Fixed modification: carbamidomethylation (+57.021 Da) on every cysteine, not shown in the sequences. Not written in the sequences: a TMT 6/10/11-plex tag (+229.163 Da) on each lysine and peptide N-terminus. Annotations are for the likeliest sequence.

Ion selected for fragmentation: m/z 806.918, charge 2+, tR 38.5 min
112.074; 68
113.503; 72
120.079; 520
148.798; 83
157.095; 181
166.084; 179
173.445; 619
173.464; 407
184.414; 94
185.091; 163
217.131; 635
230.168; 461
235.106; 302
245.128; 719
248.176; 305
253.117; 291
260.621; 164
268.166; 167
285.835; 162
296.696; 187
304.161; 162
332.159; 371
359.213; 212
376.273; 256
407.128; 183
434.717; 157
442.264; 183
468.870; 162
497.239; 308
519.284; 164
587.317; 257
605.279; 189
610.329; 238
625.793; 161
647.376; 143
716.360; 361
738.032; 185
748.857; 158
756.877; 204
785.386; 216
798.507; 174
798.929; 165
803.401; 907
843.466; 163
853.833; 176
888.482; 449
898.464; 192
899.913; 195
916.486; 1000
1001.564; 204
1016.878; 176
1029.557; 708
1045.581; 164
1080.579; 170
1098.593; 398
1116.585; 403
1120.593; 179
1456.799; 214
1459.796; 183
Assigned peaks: 166.084 (y1), 253.117 (y2), 497.239 (y4), 359.213 (b1), 587.317 (b3), 716.360 (b4), 803.401 (b5), 916.486 (b6), 1029.557 (b7), 1116.585 (b8), 235.106 (y2-H2O), 785.386 (b5-H2O), 898.464 (b6-H2O), 1098.593 (b8-H2O), 888.482 (a6), 1001.564 (a7), 332.159 (int SPF), 120.079 (immonium F), 230.168 (tag ion)
Suggested sequence: ELDESLLSPFSF
Chance of being right: 99%
Modified residues: only the fixed ones; Calculated monoisotopic mass: 1611.8235 Da; Share of listed intensity explained: 48%; Bonds covered: 9 of 11; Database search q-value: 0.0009; Neutral mass: 1611.821 Da; Residues whose order the peaks leave open: L2-D3, P9-F10

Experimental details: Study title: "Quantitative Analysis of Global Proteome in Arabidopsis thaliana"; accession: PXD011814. organism=Arabidopsis thaliana. Liquid nitrogen grinding, urea lysis, TCA precipitation, trypsin digestion, TMT 6-plex labelling, high pH RP-HPLC into 18 fractions, nanoLC-MS/MS on Q Exactive with EASY-nLC 1000. Sample details: material: seedling. The enzyme used for digestion was trypsin. Acquisition: HCD on Q Exactive.